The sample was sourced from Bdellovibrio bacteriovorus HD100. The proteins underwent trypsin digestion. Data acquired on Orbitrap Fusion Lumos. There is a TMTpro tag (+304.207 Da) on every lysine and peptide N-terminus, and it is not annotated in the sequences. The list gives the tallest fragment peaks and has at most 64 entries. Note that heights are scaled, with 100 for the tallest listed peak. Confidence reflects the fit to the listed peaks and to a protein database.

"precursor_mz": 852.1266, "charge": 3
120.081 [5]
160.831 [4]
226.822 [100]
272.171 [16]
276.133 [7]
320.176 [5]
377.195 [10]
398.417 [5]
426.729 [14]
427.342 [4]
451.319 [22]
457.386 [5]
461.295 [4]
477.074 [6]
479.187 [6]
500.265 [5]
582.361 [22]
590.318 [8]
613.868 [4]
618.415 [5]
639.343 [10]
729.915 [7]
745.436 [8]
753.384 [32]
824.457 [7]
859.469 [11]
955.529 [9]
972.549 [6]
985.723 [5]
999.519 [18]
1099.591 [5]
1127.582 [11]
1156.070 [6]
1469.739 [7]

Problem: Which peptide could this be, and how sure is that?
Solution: GYNNVFQLDGGILNYMK
Reliability: 0.99

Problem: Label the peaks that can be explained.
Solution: immonium F 120.081, internal-FQ 276.133, y1 451.319, y2 582.361, b3 639.343, y3 745.436, b4 753.384, y4 859.469, y5-NH3 955.529, y5 972.549, b6 999.519, a7 1099.591, b7 1127.582, b11 1469.739

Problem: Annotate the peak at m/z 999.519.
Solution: Ion: b6. m/z: 999.519. Corresponds to the first 6 residues (GYNNVF), charge 1+.